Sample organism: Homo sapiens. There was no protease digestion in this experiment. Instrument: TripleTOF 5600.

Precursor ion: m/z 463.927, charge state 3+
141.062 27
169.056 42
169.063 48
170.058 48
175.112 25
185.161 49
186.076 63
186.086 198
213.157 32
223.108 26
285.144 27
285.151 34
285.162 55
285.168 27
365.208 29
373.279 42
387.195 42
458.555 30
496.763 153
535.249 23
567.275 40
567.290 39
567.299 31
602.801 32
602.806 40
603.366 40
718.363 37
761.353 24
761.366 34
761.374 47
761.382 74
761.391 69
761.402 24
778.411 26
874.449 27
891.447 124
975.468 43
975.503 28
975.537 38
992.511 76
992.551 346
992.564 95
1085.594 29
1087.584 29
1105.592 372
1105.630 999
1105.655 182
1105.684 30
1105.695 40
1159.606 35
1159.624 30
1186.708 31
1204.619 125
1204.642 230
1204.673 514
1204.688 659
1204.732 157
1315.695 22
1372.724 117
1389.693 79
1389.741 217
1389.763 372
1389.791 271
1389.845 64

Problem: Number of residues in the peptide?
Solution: Peptide length = 12 residues.

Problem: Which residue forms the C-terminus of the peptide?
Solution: Arginine, symbol R.

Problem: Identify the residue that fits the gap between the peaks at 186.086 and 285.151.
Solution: The gap is 99.065, which matches valine (V), residue mass 99.068.

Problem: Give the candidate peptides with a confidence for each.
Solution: GQVITIGNERFR
Estimated confidence: 99%

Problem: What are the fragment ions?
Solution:
- y1, 175.11
- y6, 778.41
- y7, 891.45
- y8, 992.51
- y8 2+, 496.76
- y9, 1105.63
- y10, 1204.67
- b2, 186.09
- b3, 285.15
- y6-NH3, 761.37
- y7-NH3, 874.45
- y8-NH3, 975.50
- y9-H2O, 1087.58
- y10-H2O, 1186.71
- y11-NH3, 1315.70
- b2-NH3, 169.06
- p, 1389.74

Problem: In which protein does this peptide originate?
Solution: Actin, cytoplasmic 2 (ACTG1, P63261), residues 245 to 256 (not unique: other genes encoding it, 9).

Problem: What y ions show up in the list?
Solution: y1, y6, y7, y8, y9 and y10.

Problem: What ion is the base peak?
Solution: The peak at m/z 1105.630 comes from y9, that is, the last 9 residues (ITIGNERFR), charge 1+.